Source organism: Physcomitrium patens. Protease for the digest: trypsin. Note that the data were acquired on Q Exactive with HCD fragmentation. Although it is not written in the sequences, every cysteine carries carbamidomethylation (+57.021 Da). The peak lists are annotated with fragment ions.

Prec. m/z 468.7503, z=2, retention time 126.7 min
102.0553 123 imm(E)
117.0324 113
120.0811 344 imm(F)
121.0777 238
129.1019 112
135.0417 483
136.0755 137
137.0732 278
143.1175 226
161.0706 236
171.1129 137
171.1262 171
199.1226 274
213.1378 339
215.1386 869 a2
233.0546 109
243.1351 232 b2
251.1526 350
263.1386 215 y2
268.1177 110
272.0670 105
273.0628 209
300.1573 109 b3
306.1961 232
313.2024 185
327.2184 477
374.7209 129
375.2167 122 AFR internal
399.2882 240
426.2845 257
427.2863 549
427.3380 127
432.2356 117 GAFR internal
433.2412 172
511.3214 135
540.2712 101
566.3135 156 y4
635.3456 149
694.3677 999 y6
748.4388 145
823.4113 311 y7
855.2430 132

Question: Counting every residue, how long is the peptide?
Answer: Length: 8 residues.

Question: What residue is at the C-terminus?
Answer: The residue is phenylalanine (F).

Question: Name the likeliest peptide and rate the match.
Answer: LEGAFRPF, probability 0.98